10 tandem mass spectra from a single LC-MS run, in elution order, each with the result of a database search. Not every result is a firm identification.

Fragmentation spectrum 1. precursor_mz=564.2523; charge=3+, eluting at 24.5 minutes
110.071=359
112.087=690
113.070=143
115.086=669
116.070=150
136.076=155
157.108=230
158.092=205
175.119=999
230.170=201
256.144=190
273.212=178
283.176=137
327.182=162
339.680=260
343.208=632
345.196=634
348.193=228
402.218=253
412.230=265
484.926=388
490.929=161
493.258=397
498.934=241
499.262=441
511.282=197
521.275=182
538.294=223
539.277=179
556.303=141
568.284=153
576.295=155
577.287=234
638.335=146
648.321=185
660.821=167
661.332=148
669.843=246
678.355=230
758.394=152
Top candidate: [+229.1629]-DGHRYS[+79.9663]RS[+79.9663]PAR
Confidence in the match: 50%
Could also be: [+229.1629]-DGHRY[+79.9663]SRS[+79.9663]PAR, probability 45%
Protein: CLK4-associating serine/arginine rich protein (CLASRP, Q8N2M8)
Measured neutral mass: 1689.735 Da
Annotation for the first candidate: 110.07: immonium H | 112.09: immonium R-NH3 | 136.08: immonium Y | 157.11: y1-H2O | 158.09: y1-NH3 | 175.12: y1 | 230.17: tag ion | 339.68: b4-NH3(2+) | 343.21: y3 | 345.20: b1 | 348.19: b4(2+) | 402.22: b2 | 412.23: y4-H3PO4 | 511.28: a3 | 539.28: b3 | 678.36: b4-NH3

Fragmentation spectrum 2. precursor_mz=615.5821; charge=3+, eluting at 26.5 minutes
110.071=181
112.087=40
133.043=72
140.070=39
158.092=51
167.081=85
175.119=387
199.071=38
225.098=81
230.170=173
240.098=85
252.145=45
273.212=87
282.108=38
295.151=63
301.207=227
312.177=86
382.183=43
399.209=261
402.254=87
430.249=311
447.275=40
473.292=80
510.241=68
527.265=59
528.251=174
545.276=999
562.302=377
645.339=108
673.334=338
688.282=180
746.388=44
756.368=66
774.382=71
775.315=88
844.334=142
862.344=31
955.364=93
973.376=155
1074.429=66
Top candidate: [+229.1629]-AEDQTES[+79.9663]SC[+57.0215]ESHR
Confidence in the match: 90%
Backbone bonds with an ion: 11 of 12
Protein: Multiple myeloma tumor-associated protein 2 (MMTAG2, Q9BU76)
Measured neutral mass: 1843.724 Da
Annotation: 110.07: immonium H | 112.09: immonium R-NH3 | 133.04: immonium C(cam) | 158.09: y1-NH3 | 175.12: y1 | 225.10: SH internal | 230.17: tag ion | 273.21: a1 | 295.15: y2-NH3 | 301.21: b1 | 312.18: y2 | 382.18: y3-NH3 | 399.21: y3 | 402.25: a2 | 430.25: b2 | 510.24: y4-H2O | 527.27: b3-H2O | 528.25: y4 | 545.28: b3 | 645.34: a4 | 673.33: b4 | 688.28: y5 | 746.39: a5 | 756.37: b5-H2O | 774.38: b5 | 775.32: y6 | 844.33: y7-H3PO4 | 973.38: y8-H3PO4 | 1074.43: y9-H3PO4

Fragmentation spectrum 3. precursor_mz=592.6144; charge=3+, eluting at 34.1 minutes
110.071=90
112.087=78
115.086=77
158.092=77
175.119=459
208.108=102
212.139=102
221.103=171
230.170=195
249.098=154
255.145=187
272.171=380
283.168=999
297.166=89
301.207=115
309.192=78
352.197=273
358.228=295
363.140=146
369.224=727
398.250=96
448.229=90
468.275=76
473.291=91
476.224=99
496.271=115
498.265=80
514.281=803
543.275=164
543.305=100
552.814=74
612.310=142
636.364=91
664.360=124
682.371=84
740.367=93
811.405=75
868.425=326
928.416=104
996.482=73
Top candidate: [+229.1629]-AGSS[+79.9663]PAQGAQNEPPR
Confidence in the match: 80%
Could also be: [+229.1629]-AGS[+79.9663]SPAQGAQNEPPR, probability 20%
Protein: Transcription factor 20 (TCF20, Q9UGU0)
Measured neutral mass: 1774.821 Da
Annotation for the first candidate: 112.09: immonium R-NH3 | 158.09: y1-NH3 | 175.12: y1 | 230.17: tag ion | 255.15: y2-NH3 | 272.17: y2 | 301.21: b1 | 352.20: y3-NH3 | 358.23: b2 | 369.22: y3 | 498.27: y4 | 514.28: b4-H3PO4 | 612.31: y5 | 682.37: b6-H3PO4 | 740.37: y6 | 811.41: y7 | 868.43: y8 | 996.48: y9

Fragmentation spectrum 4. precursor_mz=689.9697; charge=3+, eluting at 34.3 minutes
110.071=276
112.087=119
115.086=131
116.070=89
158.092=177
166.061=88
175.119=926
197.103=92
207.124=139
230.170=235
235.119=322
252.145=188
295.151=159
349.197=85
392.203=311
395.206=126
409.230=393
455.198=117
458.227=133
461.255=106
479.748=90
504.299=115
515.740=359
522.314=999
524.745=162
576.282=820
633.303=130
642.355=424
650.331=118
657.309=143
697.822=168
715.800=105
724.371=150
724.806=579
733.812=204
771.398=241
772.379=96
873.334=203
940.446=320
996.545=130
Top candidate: [+229.1629]-GSSDGRGS[+79.9663]DSESDLPHR
Confidence in the match: 99%
Backbone bonds with an ion: 9 of 16
Protein: LIM and calponin homology domains-containing protein 1 (LIMCH1, Q9UPQ0)
Measured neutral mass: 2066.887 Da
Annotation: 110.07: immonium H | 112.09: immonium R-NH3 | 158.09: y1-NH3 | 175.12: y1 | 207.12: PH-CO internal | 230.17: tag ion | 235.12: PH internal | 295.15: y2-NH3 | 392.20: y3-NH3 | 395.21: b6(2+) | 409.23: y3 | 458.23: b8-H3PO4(2+) | 461.26: b3 | 515.74: b9-H3PO4(2+) | 522.31: y4 | 576.28: b4 | 633.30: b5 | 657.31: prec-H3PO4(3+) | 697.82: y13-H3PO4(2+) | 724.37: y6 | 724.81: b13-H3PO4(2+) | 771.40: b6-H2O | 772.38: b6-NH3 | 940.45: y8

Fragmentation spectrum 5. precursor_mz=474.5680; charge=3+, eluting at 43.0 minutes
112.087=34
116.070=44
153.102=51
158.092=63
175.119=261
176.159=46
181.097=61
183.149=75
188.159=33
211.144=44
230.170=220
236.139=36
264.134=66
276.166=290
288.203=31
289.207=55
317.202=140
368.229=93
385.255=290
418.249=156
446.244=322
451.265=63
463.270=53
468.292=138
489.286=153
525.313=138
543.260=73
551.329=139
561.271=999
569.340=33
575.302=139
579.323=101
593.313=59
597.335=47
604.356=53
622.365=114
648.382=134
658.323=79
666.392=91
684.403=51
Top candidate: [+229.1629]-SEDPPTT[+79.9663]PIR
Confidence in the match: 95%
Backbone bonds with an ion: 7 of 9
Protein: TP53-binding protein 1 (TP53BP1, Q12888)
Measured neutral mass: 1420.682 Da
Annotation: 112.09: immonium R-NH3 | 158.09: y1-NH3 | 175.12: y1 | 183.15: PI-CO internal | 211.14: PI internal | 230.17: tag ion | 288.20: y2 | 289.21: a1 | 317.20: b1 | 368.23: y3-NH3 | 385.26: y3 | 418.25: a2 | 446.24: b2 | 468.29: y4-H3PO4 | 543.26: b3-H2O | 561.27: b3 | 569.34: y5-H3PO4 | 658.32: b4 | 666.39: y6-H3PO4

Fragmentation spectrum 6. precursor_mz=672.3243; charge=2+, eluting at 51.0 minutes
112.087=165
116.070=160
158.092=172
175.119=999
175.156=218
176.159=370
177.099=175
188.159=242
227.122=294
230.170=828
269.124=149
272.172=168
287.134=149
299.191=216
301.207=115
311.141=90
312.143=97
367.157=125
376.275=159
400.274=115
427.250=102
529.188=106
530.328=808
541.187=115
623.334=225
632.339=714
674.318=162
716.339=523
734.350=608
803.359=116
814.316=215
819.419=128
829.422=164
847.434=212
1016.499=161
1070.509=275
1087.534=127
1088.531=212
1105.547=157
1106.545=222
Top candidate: [+229.1629]-S[+79.9663]QSSDLLER
Confidence in the match: 99%
Backbone bonds with an ion: 3 of 8
Protein: Mitotic interactor and substrate of PLK1 (MISP, Q8IVT2)
Measured neutral mass: 1342.634 Da
Annotation: 112.09: immonium R-NH3 | 158.09: y1-NH3 | 175.12: y1 | 230.17: tag ion | 287.13: y2-NH3 | 427.25: b2-H3PO4 | 530.33: y4 | 623.33: prec-H3PO4(2+) | 716.34: b5-H3PO4 | 814.32: b5 | 819.42: y7 | 829.42: b6-H3PO4

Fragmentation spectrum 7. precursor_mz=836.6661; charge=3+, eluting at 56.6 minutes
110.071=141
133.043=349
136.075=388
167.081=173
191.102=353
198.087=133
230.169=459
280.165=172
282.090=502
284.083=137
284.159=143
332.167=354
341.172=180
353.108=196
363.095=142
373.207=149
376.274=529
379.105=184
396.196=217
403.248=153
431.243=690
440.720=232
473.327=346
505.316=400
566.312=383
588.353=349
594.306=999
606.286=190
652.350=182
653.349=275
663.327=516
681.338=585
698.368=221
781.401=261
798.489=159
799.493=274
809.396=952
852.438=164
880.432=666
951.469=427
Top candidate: [+229.1629]-GGSYSQAAC[+57.0215]SDS[+79.9663]AQGSDVS[+79.9663]LTA
Confidence in the match: 25%
Could also be: [+229.1629]-GGSYSQAAC[+57.0215]S[+79.9663]DSAQGSDVS[+79.9663]LTA, probability 20%; [+229.1629]-GGSYSQAAC[+57.0215]SDSAQGS[+79.9663]DVS[+79.9663]LTA, probability 20%; [+229.1629]-GGSYSQAAC[+57.0215]SDS[+79.9663]AQGS[+79.9663]DVSLTA, probability 10%
Measured neutral mass: 2506.976 Da
Annotation for the first candidate: 133.04: immonium C(cam) | 136.08: immonium Y | 191.10: y2 | 230.17: tag ion | 363.10: C[+57.0215]SD internal | 373.21: y4-H3PO4 | 403.25: a3 | 431.24: b3 | 566.31: a4 | 594.31: b4 | 663.33: b5-H2O | 681.34: b5 | 781.40: a6 | 809.40: b6 | 852.44: a7 | 880.43: b7 | 951.47: b8

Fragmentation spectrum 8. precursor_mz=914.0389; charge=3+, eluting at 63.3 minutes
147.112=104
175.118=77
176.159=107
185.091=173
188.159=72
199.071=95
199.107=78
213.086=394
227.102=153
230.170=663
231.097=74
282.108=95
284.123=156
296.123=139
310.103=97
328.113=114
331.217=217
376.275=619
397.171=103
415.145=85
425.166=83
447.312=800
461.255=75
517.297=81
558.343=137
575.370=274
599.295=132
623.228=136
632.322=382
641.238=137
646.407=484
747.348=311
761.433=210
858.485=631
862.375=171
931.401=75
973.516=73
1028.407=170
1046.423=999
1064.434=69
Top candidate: [+229.1629]-TWDDDS[+79.9663]DPES[+79.9663]ETDPDAQAK[+229.1629]
Confidence in the match: 50%
Could also be: [+229.1629]-TWDDDSDPES[+79.9663]ET[+79.9663]DPDAQAK[+229.1629], probability 25%; [+229.1629]-TWDDDS[+79.9663]DPESET[+79.9663]DPDAQAK[+229.1629], probability 20%
Protein: F-box/WD repeat-containing protein 9 (FBXW9, Q5XUX1)
Measured neutral mass: 2739.095 Da
Annotation for the first candidate: 185.09: DP-CO internal | 199.11: PE-CO internal | 213.09: DP internal | 227.10: PE internal | 230.17: tag ion | 231.10: ET internal | 284.12: PDA internal | 328.11: DPD internal | 331.22: b1 | 376.28: y1 | 447.31: y2 | 517.30: b2 | 558.34: y3-NH3 | 575.37: y3 | 632.32: b3 | 646.41: y4 | 747.35: b4 | 761.43: y5 | 858.49: y6 | 862.38: b5 | 931.40: b6-H3PO4 | 973.52: y7 | 1046.42: b7-H3PO4

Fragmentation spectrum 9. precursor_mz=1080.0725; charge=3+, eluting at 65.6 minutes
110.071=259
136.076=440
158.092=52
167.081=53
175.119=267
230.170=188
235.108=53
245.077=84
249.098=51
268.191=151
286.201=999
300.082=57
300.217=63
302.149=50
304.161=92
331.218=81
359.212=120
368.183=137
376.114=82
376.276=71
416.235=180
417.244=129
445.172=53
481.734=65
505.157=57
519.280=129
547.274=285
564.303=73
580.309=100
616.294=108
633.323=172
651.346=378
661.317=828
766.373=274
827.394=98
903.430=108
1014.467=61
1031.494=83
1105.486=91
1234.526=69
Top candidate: [+229.1629]-EGMNPS[+79.9663]YDEYADS[+79.9663]DEDQHDAYLER
Confidence in the match: 60%
Could also be: [+229.1629]-EGMNPS[+79.9663]YDEY[+79.9663]ADSDEDQHDAYLER, probability 35%
Protein: FACT complex subunit SSRP1 (SSRP1, Q08945)
Measured neutral mass: 3237.196 Da
Annotation for the first candidate: 110.07: immonium H | 136.08: immonium Y | 158.09: y1-NH3 | 175.12: y1 | 230.17: tag ion | 235.11: YA internal | 245.08: DE internal | 304.16: y2 | 331.22: a1 | 359.21: b1 | 416.24: b2 | 417.24: y3 | 519.28: a3 | 547.27: b3 | 580.31: y4 | 633.32: a4 | 651.35: y5 | 661.32: b4 | 766.37: y6 | 827.39: b6-H3PO4 | 903.43: y7 | 1014.47: y8-NH3 | 1031.49: y8 | 1105.49: b8-H3PO4 | 1234.53: b9-H3PO4

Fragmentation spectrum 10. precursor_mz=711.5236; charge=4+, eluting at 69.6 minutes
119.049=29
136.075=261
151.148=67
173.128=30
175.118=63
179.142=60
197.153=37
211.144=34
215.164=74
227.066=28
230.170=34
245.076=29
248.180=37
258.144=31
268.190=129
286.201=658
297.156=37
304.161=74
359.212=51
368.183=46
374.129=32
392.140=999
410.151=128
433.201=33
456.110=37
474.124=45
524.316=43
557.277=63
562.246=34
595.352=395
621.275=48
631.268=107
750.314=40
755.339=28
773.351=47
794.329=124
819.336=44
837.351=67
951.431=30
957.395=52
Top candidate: [+229.1629]-EM[+15.9949]DESLANLS[+79.9663]EDEYYS[+79.9663]EEER
Confidence in the match: 85%
Could also be: [+229.1629]-EM[+15.9949]DES[+79.9663]LANLSEDEYYS[+79.9663]EEER, probability 10%
Backbone bonds with an ion: 8 of 19
Protein: Lysine-specific histone demethylase 1A (KDM1A, O60341)
Measured neutral mass: 2842.065 Da
Annotation for the first candidate: 136.08: immonium Y | 175.12: y1 | 230.17: tag ion | 304.16: y2 | 359.21: b1 | 433.20: y3 | 557.28: b3-CH4SO | 562.25: y4 | 621.28: b3 | 631.27: y5-H3PO4 | 750.31: b4 | 773.35: b5-CH4SO | 794.33: y6-H3PO4 | 819.34: b5-H2O | 837.35: b5 | 957.40: y7-H3PO4

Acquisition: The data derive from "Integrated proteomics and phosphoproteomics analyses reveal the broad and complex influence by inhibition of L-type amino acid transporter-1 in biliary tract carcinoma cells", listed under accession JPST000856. In terms of species, the sample is from Homo sapiens. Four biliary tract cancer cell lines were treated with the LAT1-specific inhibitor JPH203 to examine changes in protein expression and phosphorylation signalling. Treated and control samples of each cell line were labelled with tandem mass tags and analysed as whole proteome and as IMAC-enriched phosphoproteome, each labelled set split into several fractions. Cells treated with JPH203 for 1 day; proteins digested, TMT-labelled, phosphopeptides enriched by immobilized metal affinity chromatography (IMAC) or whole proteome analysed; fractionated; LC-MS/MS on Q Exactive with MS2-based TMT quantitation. Recorded for this sample: strain: KKU-100; material: biliary tract cancer cells; extract: IMAC phosphopeptide enrichment. Cleavage enzyme: trypsin. Instrument used: Q Exactive.